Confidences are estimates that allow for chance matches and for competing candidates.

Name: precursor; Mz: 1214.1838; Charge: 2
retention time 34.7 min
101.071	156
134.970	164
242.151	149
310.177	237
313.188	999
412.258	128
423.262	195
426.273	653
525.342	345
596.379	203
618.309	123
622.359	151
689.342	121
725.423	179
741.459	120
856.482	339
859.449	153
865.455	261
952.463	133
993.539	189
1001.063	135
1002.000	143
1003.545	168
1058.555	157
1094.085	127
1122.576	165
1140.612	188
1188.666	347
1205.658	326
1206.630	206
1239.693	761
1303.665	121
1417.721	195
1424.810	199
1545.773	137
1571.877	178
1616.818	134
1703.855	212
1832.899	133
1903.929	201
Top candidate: KIADLSLDFGKPVALGIAGPGMTR [highly likely, 90%]
Chemical formula: C109H183N29O31S
Calculated monoisotopic mass: 2426.3356 Da
Intensity explained: 32%
Backbone bonds with an ion: 7 of 23
Organism: Methanococcus maripaludis
Neutral mass: 2426.353 Da
Stretches of unproven order: K1-L7, G10-K11, P12-L15, G16-I17, G19-R24
Annotation:
* 618.309 = y6
* 689.342 = y7
* 859.449 = y9
* 1239.693 = y13
* 1424.810 = y15
* 1571.877 = y16
* 741.459 = b7
* 856.482 = b8
* 1003.545 = b9
* 1188.666 = b11
* 1205.658 = precursor-NH3++
* 242.151 = internal ALG

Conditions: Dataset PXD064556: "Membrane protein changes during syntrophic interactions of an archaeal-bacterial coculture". Species in the dataset: Nitratidesulfovibrio vulgaris str. Hildenborough and Methanococcus maripaludis S2. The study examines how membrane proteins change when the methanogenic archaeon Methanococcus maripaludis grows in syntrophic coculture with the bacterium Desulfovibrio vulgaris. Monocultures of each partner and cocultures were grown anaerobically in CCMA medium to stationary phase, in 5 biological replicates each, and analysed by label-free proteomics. The digestion used trypsin. The spectra come from Orbitrap Exploris 480, and fragmentation was by HCD.